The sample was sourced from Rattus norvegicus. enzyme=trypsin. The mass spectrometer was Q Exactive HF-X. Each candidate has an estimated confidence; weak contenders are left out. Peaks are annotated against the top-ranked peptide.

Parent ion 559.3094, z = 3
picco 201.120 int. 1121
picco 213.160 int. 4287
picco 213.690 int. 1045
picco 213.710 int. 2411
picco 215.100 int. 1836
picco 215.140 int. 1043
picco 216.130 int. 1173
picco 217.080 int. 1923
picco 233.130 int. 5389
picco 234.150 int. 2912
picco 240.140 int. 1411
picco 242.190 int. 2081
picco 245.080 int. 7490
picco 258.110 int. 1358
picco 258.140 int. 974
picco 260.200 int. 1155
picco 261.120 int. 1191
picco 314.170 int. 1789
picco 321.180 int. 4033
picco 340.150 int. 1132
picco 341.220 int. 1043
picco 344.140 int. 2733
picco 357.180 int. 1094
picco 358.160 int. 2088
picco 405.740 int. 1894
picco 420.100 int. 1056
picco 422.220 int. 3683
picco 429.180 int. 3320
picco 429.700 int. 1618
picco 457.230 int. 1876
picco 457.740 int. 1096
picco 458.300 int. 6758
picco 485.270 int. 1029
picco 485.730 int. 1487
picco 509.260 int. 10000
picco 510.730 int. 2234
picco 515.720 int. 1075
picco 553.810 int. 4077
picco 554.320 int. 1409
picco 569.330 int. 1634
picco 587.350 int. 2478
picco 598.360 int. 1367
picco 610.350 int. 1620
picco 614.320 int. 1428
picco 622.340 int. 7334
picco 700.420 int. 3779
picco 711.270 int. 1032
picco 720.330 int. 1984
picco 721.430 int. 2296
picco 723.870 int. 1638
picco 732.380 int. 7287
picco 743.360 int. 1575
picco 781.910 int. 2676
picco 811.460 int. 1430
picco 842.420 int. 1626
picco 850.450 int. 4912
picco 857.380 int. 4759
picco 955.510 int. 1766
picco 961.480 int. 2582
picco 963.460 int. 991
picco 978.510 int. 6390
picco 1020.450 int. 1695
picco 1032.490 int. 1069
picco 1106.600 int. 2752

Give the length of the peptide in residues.
15 residues in total.

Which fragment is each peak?
y3 +SSK: 321.180
y4 +T: 422.220
y5 +S: 509.260
y6 +I: 622.340
y8 +EV: 850.450
y9 +Q: 978.510
y10 +K: 1106.600
y10^2+: 553.810
y11^2+ +L: 610.350
y13^2+ +DE: 732.380
y14^2+ +V: 781.910
b2 +IV: 213.160
b4 +DE: 457.230
b8: 955.510
y2-H2O: 216.130
y9-NH3: 961.480
y13-NH3^2+: 723.870
internal QE: 258.110
internal DEL-H2O: 340.150
internal QEV: 357.180
internal DEL: 358.160
internal KQEV: 485.270

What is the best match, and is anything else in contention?
IVDELKQEVISTSSK - confident

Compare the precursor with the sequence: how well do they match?
By calculation the m/z is 559.3086, which means an error of +1.4 ppm.

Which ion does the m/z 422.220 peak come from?
m/z 422.220 is y4: the last 4 residues (TSSK), charge 1+.

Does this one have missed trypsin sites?
Cleavage did not occur after K6; the total is 1.

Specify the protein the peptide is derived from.
Small ribosomal subunit protein RACK1 (Rack1, P63245), residues 266 to 280 (not unique: other genes encoding it, 1).